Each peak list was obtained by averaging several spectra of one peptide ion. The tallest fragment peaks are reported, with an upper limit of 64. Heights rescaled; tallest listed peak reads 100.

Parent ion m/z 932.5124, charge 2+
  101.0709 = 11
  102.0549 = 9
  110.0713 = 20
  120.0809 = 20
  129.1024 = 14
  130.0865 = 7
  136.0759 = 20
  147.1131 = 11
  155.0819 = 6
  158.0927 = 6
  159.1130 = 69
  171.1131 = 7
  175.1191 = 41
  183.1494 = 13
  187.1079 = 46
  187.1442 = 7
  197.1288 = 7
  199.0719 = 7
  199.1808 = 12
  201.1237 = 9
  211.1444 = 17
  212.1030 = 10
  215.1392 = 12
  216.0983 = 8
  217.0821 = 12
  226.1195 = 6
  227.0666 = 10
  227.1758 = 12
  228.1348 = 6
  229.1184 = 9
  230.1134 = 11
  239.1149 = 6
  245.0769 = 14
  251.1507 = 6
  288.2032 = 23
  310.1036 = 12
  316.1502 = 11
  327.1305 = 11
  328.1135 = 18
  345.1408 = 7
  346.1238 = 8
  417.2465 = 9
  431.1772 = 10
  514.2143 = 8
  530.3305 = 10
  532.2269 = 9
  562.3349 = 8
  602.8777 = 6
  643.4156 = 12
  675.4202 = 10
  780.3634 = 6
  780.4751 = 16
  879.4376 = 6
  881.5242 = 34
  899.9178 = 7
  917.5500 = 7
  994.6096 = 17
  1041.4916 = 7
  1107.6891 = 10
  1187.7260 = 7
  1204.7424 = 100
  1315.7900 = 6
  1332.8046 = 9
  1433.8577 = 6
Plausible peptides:
#1 SVEDTQPLITHLIELR: 99%
PTMs: none | Elemental formula: C82H138N22O27 | Monoisotopic mass: 1863.0102 Da | Matched intensity: 83% | Bond coverage: 14 of 15 | Species: Escherichia coli | Residues whose order the peaks leave open: S1-V2
Identified fragments:
- y1, 175.1191
- y2, 288.2032
- y3, 417.2465
- y4, 530.3305
- y5, 643.4156
- y6, 780.4751
- y7, 881.5242
- y8, 994.6096
- y9, 1107.6891
- y10, 1204.7424
- y10 2+, 602.8777
- y11, 1332.8046
- y12, 1433.8577
- b2, 187.1079
- b3, 316.1502
- b4, 431.1772
- b5, 532.2269
- y1-NH3, 158.0927
- y10-NH3, 1187.7260
- b5-H2O, 514.2143
- a2, 159.1130
- internal PL-CO, 183.1494
- internal IT-CO, 187.1442
- internal IT-H2O, 197.1288
- internal DT-H2O, 199.0719
- internal LI-CO, 199.1808
- internal VE-CO, 201.1237
- internal PL, 211.1444
- internal TQ-H2O, 212.1030
- internal IT, 215.1392
- internal DT, 217.0821
- internal QP, 226.1195
- internal ED-H2O, 227.0666
- internal LI, 227.1758
- internal VE, 229.1184
- internal TQ, 230.1134
- internal TH, 239.1149
- internal ED, 245.0769
- internal HL, 251.1507
- internal DTQ-H2O, 327.1305
- internal EDT-H2O, 328.1135
- internal DTQ, 345.1408
- internal EDT, 346.1238
- internal PLITH, 562.3349
- internal PLITHL, 675.4202
- imm. Q, 101.0709
- imm. E, 102.0549
- imm. H, 110.0713

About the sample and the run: Sample organism: Escherichia coli. Acquired with HCD fragmentation.